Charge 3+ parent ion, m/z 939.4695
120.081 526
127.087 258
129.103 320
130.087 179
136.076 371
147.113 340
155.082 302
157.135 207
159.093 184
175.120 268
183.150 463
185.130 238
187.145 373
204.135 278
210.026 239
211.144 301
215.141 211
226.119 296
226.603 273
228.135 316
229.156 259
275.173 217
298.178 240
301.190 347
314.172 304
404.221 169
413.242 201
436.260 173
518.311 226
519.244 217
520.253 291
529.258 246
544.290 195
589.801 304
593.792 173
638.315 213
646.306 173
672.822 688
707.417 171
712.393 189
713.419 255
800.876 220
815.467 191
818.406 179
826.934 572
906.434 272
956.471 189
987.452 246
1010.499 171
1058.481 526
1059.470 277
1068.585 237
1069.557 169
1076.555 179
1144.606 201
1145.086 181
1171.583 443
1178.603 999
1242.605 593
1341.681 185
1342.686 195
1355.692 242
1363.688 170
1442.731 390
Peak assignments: 175.120 = y(1), 1178.603 = y(11), 589.801 = y(11)(2+), 1341.681 = y(12), 956.471 = b(8), 529.258 = b(9)(2+), 638.315 = b(11)(2+), 520.253 = b(9)-H2O(2+), 593.792 = b(10)-H2O(2+), 672.822 = b(12)-H2O(2+), 413.242 = a(3), 120.081 = immonium F, 136.076 = immonium Y, 1342.686 = y(12) M+1
Best hit: RFHEETGVTFASLYPGC[+57.0215]IASTGLFR (probable)
Mass error: +4.1 ppm; Share of listed intensity explained: 27%; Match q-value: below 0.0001; Protein: Protochlorophyllide reductase B, chloroplastic (PORB, P21218); Species: Arabidopsis thaliana; Precursor neutral mass: 2815.387 Da; Residues whose order the peaks leave open: R1-V8, F10-A11, S12-L13, P15-F24

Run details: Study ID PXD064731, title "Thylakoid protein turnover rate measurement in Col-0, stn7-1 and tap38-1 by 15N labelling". The biological source of the sample is Arabidopsis thaliana. Conditions of this sample: strain: Col-0; genotype: wild type; treatment: 15N metabolic labelling. Enzyme: trypsin. Fragment spectra were generated by HCD and measured on Orbitrap Exploris 240.